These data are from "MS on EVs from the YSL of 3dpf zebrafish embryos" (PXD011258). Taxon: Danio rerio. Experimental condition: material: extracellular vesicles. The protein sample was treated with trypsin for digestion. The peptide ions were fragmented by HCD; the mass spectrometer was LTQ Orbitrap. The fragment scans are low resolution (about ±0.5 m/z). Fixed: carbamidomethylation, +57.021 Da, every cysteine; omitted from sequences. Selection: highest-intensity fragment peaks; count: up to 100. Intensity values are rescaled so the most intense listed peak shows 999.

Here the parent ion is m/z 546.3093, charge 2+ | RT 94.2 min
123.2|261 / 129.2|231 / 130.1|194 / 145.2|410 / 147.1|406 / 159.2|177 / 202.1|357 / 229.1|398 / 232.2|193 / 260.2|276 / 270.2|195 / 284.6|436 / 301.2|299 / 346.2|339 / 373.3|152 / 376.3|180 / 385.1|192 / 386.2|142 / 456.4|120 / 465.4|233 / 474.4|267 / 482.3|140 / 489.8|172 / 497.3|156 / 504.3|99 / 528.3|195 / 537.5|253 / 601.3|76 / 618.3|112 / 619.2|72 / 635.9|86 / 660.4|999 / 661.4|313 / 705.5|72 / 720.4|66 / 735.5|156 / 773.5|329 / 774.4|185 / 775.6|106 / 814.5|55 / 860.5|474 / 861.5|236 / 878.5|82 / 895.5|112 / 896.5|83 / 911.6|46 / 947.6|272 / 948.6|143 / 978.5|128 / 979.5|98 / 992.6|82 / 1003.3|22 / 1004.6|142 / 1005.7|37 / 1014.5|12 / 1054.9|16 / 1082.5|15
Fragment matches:
147.1	y1 +K
260.2	y2 +L
373.3	y3 +I
474.4	y4 +T
660.4	y5 +W
773.5	y6 +I
860.5	y7 +S
947.6	y8 +S
1004.6	y9 +G
145.2	b2 +SG
232.2	b3 +S
618.3	b6 +SIW
129.2	y1-H2O
456.4	y4-H2O
301.2	b4-H2O
601.3	b6-NH3
814.5	b8-H2O
537.5	prec-H2O(2+)
159.2	imm W
661.4	y5 13C
774.4	y6 13C
861.5	y7 13C
948.6	y8 13C
1005.7	y9 13C
Peptide matches:
#1 SGSSIWTILK - 99%
Calculated monoisotopic mass: 1090.6023 Da
Mass error: +1.6 ppm
Explained intensity: 55%
Bond coverage: 9 of 9
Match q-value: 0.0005
Protein's organism: Danio rerio
Observed mass: 1090.604 Da